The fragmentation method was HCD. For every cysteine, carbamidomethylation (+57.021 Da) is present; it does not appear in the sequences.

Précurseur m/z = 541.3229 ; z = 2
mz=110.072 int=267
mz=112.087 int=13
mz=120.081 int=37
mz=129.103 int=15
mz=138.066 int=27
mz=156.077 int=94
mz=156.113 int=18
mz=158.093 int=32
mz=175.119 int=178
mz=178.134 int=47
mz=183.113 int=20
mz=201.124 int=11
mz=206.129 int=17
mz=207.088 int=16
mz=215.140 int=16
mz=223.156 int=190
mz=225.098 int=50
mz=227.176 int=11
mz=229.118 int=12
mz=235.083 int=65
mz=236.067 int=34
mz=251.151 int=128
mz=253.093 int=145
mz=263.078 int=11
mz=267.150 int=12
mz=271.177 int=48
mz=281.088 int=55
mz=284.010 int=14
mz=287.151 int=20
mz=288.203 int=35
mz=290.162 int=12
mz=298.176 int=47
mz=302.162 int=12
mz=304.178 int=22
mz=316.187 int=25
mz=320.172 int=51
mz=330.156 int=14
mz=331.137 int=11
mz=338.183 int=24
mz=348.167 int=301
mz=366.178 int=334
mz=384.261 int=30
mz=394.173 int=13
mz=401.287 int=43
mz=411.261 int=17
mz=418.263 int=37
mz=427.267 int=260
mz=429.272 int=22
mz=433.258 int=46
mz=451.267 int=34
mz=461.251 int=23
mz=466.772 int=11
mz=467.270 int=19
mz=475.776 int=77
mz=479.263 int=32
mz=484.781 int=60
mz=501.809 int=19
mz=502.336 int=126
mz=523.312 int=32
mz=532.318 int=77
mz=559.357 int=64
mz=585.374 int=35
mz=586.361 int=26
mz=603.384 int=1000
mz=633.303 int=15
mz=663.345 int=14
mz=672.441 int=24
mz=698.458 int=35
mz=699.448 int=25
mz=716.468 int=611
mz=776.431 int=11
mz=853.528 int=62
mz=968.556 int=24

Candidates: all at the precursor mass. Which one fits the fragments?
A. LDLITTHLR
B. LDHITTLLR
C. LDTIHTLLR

B, that is, LDHITTLLR.

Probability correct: 0.99
Fragment assignments:
Imm-H: 110.072
Imm-R-NH3: 112.087
y1-NH3: 158.093
y1: 175.119
a2: 201.124
int IT: 215.140
int HI-CO: 223.156
int DH-CO: 225.098
int LL: 227.176
b2: 229.118
int HI: 251.151
int DH: 253.093
y2-NH3: 271.177
y2: 288.203
int ITT-H2O: 298.176
int ITT: 316.187
a3: 338.183
b3-H2O: 348.167
b3: 366.178
y3-NH3: 384.261
y3: 401.287
y7-H2O²⁺: 418.263
y7²⁺: 427.267
int ITTL: 429.272
a4: 451.267
b4-H2O: 461.251
y8-H2O²⁺: 475.776
b4: 479.263
y8²⁺: 484.781
y4: 502.336
parent-H2O²⁺: 532.318
y5-H2O: 585.374
y5-NH3: 586.361
y5: 603.384
b6-H2O: 663.345
y6-H2O: 698.458
y6-NH3: 699.448
y6: 716.468
b7-H2O: 776.431
y7: 853.528
y8: 968.556